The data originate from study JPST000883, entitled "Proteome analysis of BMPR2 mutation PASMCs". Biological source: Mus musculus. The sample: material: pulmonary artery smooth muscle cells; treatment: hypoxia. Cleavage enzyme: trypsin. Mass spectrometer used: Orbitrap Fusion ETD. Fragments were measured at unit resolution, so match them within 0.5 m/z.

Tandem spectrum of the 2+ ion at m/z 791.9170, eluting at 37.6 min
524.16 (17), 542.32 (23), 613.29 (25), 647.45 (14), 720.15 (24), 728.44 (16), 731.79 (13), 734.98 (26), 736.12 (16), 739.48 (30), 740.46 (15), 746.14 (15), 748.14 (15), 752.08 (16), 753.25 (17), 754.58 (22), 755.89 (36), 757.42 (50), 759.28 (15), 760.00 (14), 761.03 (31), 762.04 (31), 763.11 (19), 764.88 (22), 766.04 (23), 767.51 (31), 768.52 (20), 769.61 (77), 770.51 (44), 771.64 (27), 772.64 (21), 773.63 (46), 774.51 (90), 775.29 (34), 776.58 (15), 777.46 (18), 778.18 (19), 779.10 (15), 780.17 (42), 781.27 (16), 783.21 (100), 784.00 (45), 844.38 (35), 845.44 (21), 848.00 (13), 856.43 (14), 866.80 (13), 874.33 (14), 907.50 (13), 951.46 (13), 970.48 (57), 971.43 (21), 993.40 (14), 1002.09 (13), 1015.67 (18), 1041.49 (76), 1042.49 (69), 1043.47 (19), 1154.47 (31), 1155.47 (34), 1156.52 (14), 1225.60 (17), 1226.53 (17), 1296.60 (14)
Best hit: GKTAAIANSMNYLTK, probability 99%
Precursor error: +0.6 ppm
Share of listed intensity explained: 30%
Cleavages seen: 7 of 14
From protein: UDP-glucose:glycoprotein glucosyltransferase 1 (Uggt1, Q6P5E4)
Neutral mass: 1581.819 Da
Ions assigned: y6 = 769.61, y7 = 856.43, y8 = 970.48, y9 = 1041.49, y10 = 1154.47, y11 = 1225.60, y12 = 1296.60, b6 = 542.32, b7 = 613.29, y4 or b6-H2O = 524.16, prec-H2O^2+ = 783.21, y6 isotope = 770.51, y8 isotope = 971.43, y11 isotope = 1226.53